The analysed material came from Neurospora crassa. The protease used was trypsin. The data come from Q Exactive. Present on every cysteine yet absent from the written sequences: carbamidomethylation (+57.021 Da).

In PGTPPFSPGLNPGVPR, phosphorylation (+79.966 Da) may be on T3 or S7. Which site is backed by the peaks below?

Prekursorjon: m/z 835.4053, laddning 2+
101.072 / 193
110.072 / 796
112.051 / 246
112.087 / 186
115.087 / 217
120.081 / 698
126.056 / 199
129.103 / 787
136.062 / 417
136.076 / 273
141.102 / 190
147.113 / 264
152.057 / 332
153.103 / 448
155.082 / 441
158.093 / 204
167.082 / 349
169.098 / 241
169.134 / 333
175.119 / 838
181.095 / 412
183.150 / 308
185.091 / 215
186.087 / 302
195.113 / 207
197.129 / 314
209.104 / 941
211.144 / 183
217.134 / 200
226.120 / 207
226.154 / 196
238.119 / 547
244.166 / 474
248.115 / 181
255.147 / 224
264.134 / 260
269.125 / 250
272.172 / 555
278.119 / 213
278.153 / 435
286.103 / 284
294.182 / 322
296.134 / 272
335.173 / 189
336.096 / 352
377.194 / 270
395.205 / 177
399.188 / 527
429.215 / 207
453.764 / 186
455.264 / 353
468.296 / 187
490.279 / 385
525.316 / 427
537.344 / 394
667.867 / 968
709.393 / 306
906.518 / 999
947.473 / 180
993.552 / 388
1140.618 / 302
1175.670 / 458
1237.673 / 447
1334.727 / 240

The site is T3: PGT(ph)PPFSPGLNPGVPR. A fit to y13++ at 667.867, y10 at 993.552 and y12 at 1237.673 is obtained with T3 and not with S7.

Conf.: confident, 99%
Fragment annotation: y1 at 175.119 | y2 at 272.172 | y5 at 525.316 | y9 at 906.518 | y9++ at 453.764 | y10 at 993.552 | y11 at 1140.618 | y12 at 1237.673 | y13 at 1334.727 | y13++ at 667.867 | b2 at 155.082 | b3 at 336.096 | y1-NH3 at 158.093 | y2-NH3 at 255.147 | b3-H3PO4 at 238.119 | b4-H3PO4 at 335.173 | internal-NPG at 269.125 | internal-PPFS at 429.215 | immonium R-NH3 at 112.087 | immonium F at 120.081